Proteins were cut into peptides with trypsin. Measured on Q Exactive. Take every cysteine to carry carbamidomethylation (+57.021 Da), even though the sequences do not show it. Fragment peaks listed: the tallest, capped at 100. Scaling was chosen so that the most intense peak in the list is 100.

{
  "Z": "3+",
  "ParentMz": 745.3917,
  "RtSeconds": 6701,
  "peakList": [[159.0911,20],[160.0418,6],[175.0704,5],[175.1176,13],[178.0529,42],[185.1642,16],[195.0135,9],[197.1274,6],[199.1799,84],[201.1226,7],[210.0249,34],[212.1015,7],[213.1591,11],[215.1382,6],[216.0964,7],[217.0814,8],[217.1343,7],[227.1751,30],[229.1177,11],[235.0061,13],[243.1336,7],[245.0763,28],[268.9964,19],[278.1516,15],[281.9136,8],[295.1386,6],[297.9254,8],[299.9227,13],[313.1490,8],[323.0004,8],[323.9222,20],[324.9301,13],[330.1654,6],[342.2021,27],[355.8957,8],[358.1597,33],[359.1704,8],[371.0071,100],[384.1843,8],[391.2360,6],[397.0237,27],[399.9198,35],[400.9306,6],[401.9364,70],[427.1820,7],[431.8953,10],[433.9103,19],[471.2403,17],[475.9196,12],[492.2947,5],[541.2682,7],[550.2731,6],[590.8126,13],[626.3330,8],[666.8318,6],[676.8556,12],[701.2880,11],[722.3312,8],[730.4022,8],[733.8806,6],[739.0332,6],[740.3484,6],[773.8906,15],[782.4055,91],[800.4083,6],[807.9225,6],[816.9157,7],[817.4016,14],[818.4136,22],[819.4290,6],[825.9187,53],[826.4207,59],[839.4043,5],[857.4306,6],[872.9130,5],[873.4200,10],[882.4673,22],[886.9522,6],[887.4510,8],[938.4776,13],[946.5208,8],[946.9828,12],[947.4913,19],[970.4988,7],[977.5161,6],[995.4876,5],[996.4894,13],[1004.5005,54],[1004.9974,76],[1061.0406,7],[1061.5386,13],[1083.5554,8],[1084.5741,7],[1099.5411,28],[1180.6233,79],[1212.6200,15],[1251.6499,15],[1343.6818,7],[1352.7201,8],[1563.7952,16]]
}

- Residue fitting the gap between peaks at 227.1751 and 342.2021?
  A gap of 115.0270 fits aspartate (D), residue mass 115.0269.

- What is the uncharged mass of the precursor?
  2233.153 Da, from (m/z − 1.00728) × 3.

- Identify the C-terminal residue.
  Arginine [R].

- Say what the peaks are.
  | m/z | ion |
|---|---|
| 175.1176 | y1 |
| 492.2947 | y4 |
| 818.4136 | y6 |
| 946.5208 | y7 |
| 1083.5554 | y8 |
| 1180.6233 | y9 |
| 590.8126 | y9²⁺ |
| 1251.6499 | y10 |
| 626.3330 | y10²⁺ |
| 1352.7201 | y11 |
| 676.8556 | y11²⁺ |
| 733.8806 | y12²⁺ |
| 1563.7952 | y13 |
| 782.4055 | y13²⁺ |
| 825.9187 | y14²⁺ |
| 946.9828 | y16²⁺ |
| 1004.5005 | y17²⁺ |
| 1061.0406 | y18²⁺ |
| 227.1751 | b2 |
| 342.2021 | b3 |
| 471.2403 | b4 |
| 882.4673 | b8 |
| 773.8906 | y13-NH3²⁺ |
| 816.9157 | y14-H2O²⁺ |
| 817.4016 | y14-NH3²⁺ |
| 938.4776 | y16-NH3²⁺ |
| 995.4876 | y17-H2O²⁺ |
| 199.1799 | a2 |
| 295.1386 | int PNT-H2O |
| 313.1490 | int PNT |
| 330.1654 | int ELS |
| 358.1597 | int LDE |
| 384.1843 | int PNTA |
| 826.4207 | y14²⁺ iso1 |
| 947.4913 | y16²⁺ iso1 |
| 1004.9974 | y17²⁺ iso1 |
| 1061.5386 | y18²⁺ iso1 |

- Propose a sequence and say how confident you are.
  LLDELSPNTAPHKYYIGFR (99%)

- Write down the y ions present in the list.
  y1, y4, y6, y7, y8, y9, y10, y11, y12, y13, y14, y16, y17 and y18.